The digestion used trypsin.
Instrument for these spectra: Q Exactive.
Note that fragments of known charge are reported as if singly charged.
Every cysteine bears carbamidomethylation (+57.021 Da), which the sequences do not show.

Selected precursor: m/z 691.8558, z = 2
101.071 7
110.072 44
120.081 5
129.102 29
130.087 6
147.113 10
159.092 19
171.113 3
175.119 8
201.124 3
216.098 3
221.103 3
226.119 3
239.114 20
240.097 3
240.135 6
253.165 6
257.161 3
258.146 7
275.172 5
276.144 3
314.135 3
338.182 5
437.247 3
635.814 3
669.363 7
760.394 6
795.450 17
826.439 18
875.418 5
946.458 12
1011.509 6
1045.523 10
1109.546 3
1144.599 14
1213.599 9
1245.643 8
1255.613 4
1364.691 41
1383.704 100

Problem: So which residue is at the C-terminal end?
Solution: R, arginine.

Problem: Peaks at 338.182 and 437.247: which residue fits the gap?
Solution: The distance between the peaks is 99.065, which fits the residue mass of valine (V), 99.068.

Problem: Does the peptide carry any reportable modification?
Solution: Negative.

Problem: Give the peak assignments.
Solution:
mz,ion
175.119,y1 +R
760.394,y6
875.418,y7 +D
946.458,y8 +A
1045.523,y9 +V
1144.599,y10 +V
1245.643,y11 +T
239.114,b2 +HT
338.182,b3 +V
437.247,b4 +V
221.103,b2-H2O
101.071,Q immonium
110.072,H immonium

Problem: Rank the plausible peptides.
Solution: HTVVADTLENQR (99%)

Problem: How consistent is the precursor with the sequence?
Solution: The computed m/z is 691.8548; the error is therefore +1.5 ppm.

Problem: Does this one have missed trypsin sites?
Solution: Missed cleavages: none.

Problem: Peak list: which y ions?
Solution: y1, y6, y7, y8, y9, y10 and y11.